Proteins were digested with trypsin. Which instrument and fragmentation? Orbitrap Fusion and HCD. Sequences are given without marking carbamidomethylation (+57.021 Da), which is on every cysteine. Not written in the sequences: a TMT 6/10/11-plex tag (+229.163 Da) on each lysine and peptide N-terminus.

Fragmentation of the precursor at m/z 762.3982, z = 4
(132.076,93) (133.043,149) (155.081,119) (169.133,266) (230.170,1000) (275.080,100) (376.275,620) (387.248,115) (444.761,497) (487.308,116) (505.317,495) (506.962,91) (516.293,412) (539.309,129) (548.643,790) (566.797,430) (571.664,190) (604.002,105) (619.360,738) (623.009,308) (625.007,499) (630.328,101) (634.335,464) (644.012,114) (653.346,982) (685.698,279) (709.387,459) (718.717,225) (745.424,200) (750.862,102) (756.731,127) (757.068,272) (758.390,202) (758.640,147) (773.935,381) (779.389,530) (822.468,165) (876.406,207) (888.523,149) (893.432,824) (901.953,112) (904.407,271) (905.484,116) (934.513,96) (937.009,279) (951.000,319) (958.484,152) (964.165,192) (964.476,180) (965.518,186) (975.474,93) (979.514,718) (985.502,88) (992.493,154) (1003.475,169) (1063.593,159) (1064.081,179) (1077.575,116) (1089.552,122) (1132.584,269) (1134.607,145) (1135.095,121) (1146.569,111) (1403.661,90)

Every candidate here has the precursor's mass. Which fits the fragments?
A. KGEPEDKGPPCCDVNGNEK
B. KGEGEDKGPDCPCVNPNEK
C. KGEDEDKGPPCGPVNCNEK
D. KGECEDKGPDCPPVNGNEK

Answer: C

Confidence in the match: high
Fragment ions:
  133.04 immonium C(cam)
  155.08 internal GP
  230.17 intact tag
  275.08 internal NC
  376.28 y(1)
  387.25 b(3)++
  444.76 b(4)++
  487.31 y(2)-H2O
  505.32 y(2)
  516.29 b(8)+++
  548.64 b(9)+++
  566.80 b(6)++
  619.36 y(3)
  634.34 b(11)+++
  653.35 b(12)+++
  685.70 b(13)+++
  718.72 b(14)+++
  745.42 b(7)++
  750.86 y(11)++
  756.73 b(15)+++
  757.07 b(15)+++ isotope
  773.94 b(8)++
  779.39 y(4)
  822.47 b(9)++
  876.41 y(5)-NH3
  888.52 b(4)
  893.43 y(5)
  951.00 b(11)++
  975.47 y(6)-NH3
  979.51 b(12)++
  992.49 y(6)
  1077.58 b(14)++
  1089.55 y(7)
  1132.58 b(6)
  1146.57 y(8)
  1403.66 y(10)